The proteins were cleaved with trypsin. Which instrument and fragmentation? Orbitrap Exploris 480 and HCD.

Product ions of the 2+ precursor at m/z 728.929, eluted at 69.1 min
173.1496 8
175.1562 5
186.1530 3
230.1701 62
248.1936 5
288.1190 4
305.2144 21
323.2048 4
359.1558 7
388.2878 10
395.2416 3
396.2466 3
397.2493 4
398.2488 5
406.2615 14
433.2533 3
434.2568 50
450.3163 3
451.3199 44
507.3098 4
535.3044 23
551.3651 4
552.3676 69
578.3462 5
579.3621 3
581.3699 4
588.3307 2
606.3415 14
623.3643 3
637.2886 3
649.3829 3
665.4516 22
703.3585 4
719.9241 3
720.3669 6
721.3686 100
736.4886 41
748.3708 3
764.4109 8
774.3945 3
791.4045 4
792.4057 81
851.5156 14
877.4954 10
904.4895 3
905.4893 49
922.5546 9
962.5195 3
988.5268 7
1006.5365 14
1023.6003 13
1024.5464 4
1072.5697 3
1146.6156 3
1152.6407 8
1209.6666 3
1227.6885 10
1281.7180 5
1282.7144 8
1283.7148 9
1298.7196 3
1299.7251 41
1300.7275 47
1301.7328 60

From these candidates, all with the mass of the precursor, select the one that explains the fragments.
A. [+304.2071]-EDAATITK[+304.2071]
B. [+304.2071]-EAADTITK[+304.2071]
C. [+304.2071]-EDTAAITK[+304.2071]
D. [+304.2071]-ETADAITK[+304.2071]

D

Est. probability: 0.99
Ions assigned: 451.3199 -> y1, 552.3676 -> y2, 665.4516 -> y3, 736.4886 -> y4, 851.5156 -> y5, 922.5546 -> y6, 1023.6003 -> y7, 434.2568 -> b1, 535.3044 -> b2, 606.3415 -> b3, 721.3686 -> b4, 792.4057 -> b5, 905.4893 -> b6, 1006.5365 -> b7, 588.3307 -> b3-18, 703.3585 -> b4-18, 774.3945 -> b5-18, 988.5268 -> b7-18, 406.2615 -> a1, 507.3098 -> a2, 578.3462 -> a3, 764.4109 -> a5, 877.4954 -> a6, 719.9241 -> p-18^2+, 288.1190 -> internal TAD, 359.1558 -> internal TADA, 305.2144 -> tag ion